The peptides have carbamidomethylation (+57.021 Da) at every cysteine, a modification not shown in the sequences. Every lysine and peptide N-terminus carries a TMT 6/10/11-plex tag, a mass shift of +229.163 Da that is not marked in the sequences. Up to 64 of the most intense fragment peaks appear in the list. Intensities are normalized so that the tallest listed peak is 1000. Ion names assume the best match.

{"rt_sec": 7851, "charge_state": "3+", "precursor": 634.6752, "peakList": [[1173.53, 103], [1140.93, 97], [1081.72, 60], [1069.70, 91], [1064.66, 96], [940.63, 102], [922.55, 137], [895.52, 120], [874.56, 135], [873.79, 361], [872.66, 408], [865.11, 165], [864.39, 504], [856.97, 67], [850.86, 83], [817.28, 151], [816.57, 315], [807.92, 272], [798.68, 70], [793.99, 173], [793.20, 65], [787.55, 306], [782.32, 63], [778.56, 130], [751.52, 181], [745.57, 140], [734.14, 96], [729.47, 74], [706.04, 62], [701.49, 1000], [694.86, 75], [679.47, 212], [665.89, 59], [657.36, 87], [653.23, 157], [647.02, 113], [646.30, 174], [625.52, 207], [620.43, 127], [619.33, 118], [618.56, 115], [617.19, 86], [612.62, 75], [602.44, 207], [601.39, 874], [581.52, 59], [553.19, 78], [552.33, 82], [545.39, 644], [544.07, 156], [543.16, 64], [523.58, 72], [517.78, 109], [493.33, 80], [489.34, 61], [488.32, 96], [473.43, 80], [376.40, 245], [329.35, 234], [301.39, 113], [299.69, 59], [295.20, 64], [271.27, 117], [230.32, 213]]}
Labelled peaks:
488.32,y(4)
602.44,y(5)
701.49,y(6)
544.07,y(9)^2+
679.47,y(12)^2+
787.55,y(14)^2+
329.35,b(1)
545.39,b(3)
646.30,b(4)
745.57,b(5)
816.57,b(6)
1064.66,b(8)
601.39,b(9)^2+
751.52,b(12)^2+
807.92,b(13)^2+
864.39,b(14)^2+
271.27,y(2)-17
922.55,y(8)-17
778.56,y(14)-18^2+
473.43,b(7)-18^2+
301.39,a(1)
Candidate: VSETVAFTDVNSILR and a sodium ion in place of a proton (+21.982 Da), position not fixed by the fragments, probable
Protein: Bifunctional glutamate/proline--tRNA ligase (Eprs1, Q8CGC7); Residues: 42-56; Organism: Mus musculus

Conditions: The biological source of the sample is Mus musculus. Whole hearts lysed in SDS buffer, reduced/alkylated, methanol/chloroform precipitated, Lys-C/trypsin digested, TMT 10-plex labelled, basic reversed-phase fractionated into 24 fractions, LC-MS/MS on Orbitrap Fusion. The sample: strain: Diversity Outbred; material: heart; mixed in run: 10 mice of ages 6, 12 and 18 months, both sexes. The protease used was trypsin. Fragmentation by CID; spectra measured on Orbitrap Fusion. Fragment tolerance: 0.5 m/z.